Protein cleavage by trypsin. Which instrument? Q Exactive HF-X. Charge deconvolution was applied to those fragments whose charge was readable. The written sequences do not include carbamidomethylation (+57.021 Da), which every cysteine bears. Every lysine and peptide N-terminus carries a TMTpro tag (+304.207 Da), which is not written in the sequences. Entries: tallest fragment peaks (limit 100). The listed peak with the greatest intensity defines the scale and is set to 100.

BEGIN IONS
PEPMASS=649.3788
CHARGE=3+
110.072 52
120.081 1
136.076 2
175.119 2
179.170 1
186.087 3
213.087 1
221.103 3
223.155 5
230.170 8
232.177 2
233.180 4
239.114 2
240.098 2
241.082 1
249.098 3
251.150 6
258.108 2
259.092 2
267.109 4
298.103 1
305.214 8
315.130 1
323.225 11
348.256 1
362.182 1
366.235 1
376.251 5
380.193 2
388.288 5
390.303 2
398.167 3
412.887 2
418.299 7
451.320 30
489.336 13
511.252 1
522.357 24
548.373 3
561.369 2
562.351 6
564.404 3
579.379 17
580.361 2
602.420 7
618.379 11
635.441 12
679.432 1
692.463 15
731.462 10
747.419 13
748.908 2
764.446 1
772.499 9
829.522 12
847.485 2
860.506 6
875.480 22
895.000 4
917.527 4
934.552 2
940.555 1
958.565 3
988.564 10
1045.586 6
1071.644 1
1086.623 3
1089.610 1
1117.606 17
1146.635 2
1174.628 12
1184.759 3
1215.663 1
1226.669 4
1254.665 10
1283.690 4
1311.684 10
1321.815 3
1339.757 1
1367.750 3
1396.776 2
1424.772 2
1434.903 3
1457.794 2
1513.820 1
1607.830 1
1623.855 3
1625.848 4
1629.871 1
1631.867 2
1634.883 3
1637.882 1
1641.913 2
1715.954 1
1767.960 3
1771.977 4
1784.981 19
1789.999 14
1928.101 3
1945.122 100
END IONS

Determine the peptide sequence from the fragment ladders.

The neutral mass calculated from the precursor m/z 649.3788 and charge 3+ is 1945.115 Da.

y ions in order from the C-terminus, measured from water plus a proton (19.018):
y1 451.320: +432.302 = K(+304.21)
y2 522.357: +71.037 = A
y3 635.441: +113.084 = L/I
y4 772.499: +137.058 = H
y? 1086.623: +314.124 = tentatively Q + W, order unknown
y? 1215.663: +129.040 = E
y? 1457.794: +242.131 = tentatively E + L/I, order unknown
Final y -> MH+: 488.33 = tentatively A + L/I, after taking off the terminal +304.21, order unknown

b-ion ladder, read starting at the N-terminus, from a single proton (1.007):
b1 376.251: +375.244 = A with the terminal +304.21
b2 489.336: +113.085 = L/I
b3 602.420: +113.084 = L/I
b4 731.462: +129.042 = E
b5 860.506: +129.044 = E
b6 917.527: +57.021 = G
b7 1045.586: +128.059 = Q
b8 1174.628: +129.042 = E
b9 1311.684: +137.056 = H
b10 1424.772: +113.088 = L/I
Final b -> MH+ less water: 503.34 = tentatively A + K(+304.21), order unknown

The matched peptide reads ALLEEGQEHLAK and has a calculated mass of 1945.113 Da. Telling L from I takes more than these masses.

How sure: 99%
Peak labels: 110.072 immonium H, 305.214 whole tag, 315.130 int(EGQ), 348.256 a1, 362.182 int(EHL-H2O), 376.251 b1, 380.193 int(EHL), 451.320 y1, 489.336 b2, 522.357 y2, 602.420 b3, 635.441 y3, 731.462 b4, 772.499 y4, 860.506 b5, 917.527 b6, 1045.586 b7, 1086.623 y7, 1146.635 a8, 1174.628 b8, 1215.663 y8, 1283.690 a9, 1311.684 b9, 1396.776 a10, 1424.772 b10, 1457.794 y10
Probably mixed in: LAEEQIEHLQK [z=3] - 579.379 y2, 618.379 b3, 692.463 y3, 747.419 b4, 829.522 y4, 875.480 b5, 958.565 y5, 988.564 b6, 1071.644 y6, 1117.606 b7, 1254.665 b8, 1367.750 b9